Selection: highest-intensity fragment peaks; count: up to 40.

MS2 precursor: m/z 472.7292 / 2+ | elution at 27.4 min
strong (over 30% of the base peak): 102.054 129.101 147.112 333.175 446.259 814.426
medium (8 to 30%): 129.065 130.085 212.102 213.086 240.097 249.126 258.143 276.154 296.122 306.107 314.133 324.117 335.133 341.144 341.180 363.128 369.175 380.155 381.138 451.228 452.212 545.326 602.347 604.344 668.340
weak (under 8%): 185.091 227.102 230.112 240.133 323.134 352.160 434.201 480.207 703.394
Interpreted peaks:
m/z 129.10: y1-18
m/z 130.09: y1-17
m/z 147.11: y1
m/z 249.13: a2
m/z 604.34: y5-64
m/z 668.34: y5
Proposed peptide: M(diox)INM(ox)FIK
Certainty: 40%
Precursor neutral mass: 943.444 Da

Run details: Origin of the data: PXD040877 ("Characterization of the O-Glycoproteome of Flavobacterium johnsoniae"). Sample origin: Flavobacterium johnsoniae UW101. Sample details: strain: UW101; material: soluble fraction; extract: SDS-PAGE gel bands, trypsin digest. Proteolysis was carried out with trypsin. Analysis was carried out on Orbitrap Fusion Lumos.